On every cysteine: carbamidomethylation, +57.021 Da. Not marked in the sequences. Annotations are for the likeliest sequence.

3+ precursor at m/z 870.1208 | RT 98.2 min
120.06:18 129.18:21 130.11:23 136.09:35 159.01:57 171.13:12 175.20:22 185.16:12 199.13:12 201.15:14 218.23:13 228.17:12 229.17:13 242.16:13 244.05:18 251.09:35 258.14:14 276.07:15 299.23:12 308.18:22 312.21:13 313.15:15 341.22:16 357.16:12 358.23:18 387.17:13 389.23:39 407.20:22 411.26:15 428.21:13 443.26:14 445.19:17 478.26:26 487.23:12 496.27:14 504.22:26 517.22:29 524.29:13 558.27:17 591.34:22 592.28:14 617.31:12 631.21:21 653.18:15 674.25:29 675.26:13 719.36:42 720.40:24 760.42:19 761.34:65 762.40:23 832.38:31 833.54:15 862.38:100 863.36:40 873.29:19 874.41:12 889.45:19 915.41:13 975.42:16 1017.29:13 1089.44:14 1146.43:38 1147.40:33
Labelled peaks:
- immonium W, 159.01
- y1, 175.20
- b2, 251.09
- y2-H2O, 258.14
- y2, 276.07
- b3, 308.18
- y3, 389.23
- b4, 407.20
- b9²⁺, 445.19
- b5, 478.26
- y4-NH3, 487.23
- y4, 504.22
- b11²⁺, 517.22
- b6, 591.34
- y5, 617.31
- y6, 674.25
- y6 13C, 675.26
- b7, 719.36
- b7 13C, 720.40
- b15²⁺, 760.42
- y7, 761.34
- y7 13C, 762.40
- y8, 862.38
- y8 13C, 863.36
- b9, 889.45
- b18-H2O²⁺, 915.41
- y9, 975.42
- y10, 1089.44
- y11, 1146.43
- y11 13C, 1147.40
Assignment: LHGVALQIGGSDQWGNITSGIDLTR, 99%
Modified residues: none
Calculated monoisotopic mass: 2607.3405 Da
Precursor mass error: +0.0 ppm
Share of listed intensity explained: 61%
Backbone bonds with an ion: 19 of 24
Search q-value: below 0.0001

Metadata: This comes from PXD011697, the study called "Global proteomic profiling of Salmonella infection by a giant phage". The sample material stems from Salmonella phage SPN3US. The sample: material: cells; medium: M9CA medium with glucose. Digestion of the proteins employed trypsin. The mass spectrometer used for acquisition was Orbitrap Fusion Lumos. Expect fragment mass errors of up to 0.5 m/z.